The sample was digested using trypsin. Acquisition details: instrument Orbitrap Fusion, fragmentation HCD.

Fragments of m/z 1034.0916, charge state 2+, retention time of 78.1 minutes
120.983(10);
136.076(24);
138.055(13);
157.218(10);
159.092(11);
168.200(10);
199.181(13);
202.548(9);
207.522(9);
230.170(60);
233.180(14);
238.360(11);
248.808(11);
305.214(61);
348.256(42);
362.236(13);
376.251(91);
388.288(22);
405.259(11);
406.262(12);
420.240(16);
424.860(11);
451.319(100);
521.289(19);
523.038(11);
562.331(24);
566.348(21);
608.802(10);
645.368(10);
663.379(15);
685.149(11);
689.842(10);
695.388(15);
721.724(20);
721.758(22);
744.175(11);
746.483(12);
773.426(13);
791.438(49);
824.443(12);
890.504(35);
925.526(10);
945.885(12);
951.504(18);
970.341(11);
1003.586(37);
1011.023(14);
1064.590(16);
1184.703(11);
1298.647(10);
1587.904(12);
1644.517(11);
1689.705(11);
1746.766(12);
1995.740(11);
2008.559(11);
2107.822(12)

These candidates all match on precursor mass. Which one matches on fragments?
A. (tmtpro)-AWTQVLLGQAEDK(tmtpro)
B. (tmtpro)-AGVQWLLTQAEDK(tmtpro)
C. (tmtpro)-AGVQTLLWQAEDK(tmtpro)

Answer: A

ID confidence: 99%
Fragment annotation: y1 (451.32), b1 (376.25), whole tag (305.21), b4 (791.44), a1 (348.26), b6 (1003.59), b5 (890.50), b2 (562.33), y2 (566.35), y6 (951.50), y7 (1064.59), b3 (663.38), y3 (695.39), b4-H2O (773.43), imm(W) (159.09), b3-H2O (645.37)